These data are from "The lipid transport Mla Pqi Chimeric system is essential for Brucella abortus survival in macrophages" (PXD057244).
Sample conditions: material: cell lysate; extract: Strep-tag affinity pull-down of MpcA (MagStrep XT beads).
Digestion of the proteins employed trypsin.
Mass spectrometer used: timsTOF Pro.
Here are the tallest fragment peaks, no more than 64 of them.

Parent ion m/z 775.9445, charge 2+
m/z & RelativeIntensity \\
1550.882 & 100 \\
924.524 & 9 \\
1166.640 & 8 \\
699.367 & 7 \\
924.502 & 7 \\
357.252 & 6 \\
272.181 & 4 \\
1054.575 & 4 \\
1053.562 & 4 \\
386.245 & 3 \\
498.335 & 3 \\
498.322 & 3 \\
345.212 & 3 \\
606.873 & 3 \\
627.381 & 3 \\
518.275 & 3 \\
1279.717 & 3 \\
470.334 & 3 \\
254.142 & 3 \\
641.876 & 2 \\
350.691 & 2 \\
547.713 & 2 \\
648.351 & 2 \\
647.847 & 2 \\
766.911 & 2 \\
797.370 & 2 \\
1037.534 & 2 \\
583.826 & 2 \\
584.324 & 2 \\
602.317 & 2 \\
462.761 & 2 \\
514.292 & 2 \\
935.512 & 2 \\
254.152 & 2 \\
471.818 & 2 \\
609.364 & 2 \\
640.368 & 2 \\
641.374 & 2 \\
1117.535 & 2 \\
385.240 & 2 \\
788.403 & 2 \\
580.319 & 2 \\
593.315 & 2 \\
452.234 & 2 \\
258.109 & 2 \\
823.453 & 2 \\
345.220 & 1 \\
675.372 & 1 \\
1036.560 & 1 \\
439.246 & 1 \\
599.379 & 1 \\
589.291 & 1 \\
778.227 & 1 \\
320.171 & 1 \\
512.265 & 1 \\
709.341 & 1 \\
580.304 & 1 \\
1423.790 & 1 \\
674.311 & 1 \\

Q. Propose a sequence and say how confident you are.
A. GTILIEPKPQEPTK
ID confidence: 99%

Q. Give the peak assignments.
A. 254.152 is b3-H2O, 345.212 is y3, 357.252 is a4, 385.240 is b4, 462.761 is y8^2+, 470.334 is a5, 498.335 is b5, 518.275 is y9-H2O^2+, 583.826 is y10^2+, 584.324 is y10^2+ 13C, 599.379 is a6, 602.317 is y5, 609.364 is b6-H2O, 627.381 is b6, 640.368 is y11^2+, 699.367 is y6, 924.524 is y8, 1053.562 is y9, 1166.640 is y10, 1279.717 is y11, 1550.882 is precursor

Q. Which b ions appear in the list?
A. b4, b5 and b6.

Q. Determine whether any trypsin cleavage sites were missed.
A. No, none.

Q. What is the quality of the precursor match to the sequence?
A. Since the calculated m/z is 775.9431, the error works out to +1.9 ppm.